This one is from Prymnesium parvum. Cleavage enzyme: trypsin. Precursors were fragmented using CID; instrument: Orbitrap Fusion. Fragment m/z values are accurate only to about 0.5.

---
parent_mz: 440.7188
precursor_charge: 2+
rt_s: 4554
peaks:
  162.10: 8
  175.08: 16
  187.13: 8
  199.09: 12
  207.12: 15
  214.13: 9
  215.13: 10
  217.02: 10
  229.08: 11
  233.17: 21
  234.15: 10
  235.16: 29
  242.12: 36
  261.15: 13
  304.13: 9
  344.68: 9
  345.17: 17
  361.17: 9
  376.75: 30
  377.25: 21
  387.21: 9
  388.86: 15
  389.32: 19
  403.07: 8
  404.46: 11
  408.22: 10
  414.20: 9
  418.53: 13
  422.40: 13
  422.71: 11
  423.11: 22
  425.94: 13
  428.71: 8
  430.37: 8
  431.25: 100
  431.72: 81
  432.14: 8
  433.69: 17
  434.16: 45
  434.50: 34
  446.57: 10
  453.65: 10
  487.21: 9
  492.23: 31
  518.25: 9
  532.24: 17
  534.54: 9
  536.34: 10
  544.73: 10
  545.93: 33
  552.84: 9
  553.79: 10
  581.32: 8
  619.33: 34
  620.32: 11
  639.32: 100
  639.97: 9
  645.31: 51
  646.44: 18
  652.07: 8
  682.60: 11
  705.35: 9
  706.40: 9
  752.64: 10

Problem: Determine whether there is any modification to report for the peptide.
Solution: No.

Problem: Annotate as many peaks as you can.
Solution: 639.32 y5; 431.25 parent-18^2; 242.12 b3; 492.23 y4; 376.75 y6^2; 377.25 y3; 175.08 y1; 229.08 y2-17; 214.13 a3; 706.40 b7

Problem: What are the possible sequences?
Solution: AGIFDMAR
Probability correct: 95%
Close rivals: none

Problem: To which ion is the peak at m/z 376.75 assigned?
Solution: The peak at m/z 376.75 belongs to y6^2, i.e. the last 6 residues (IFDMAR), charge 2+.

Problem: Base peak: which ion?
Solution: Identity of m/z 639.32: y5 - the last 5 residues (FDMAR), charge 1+.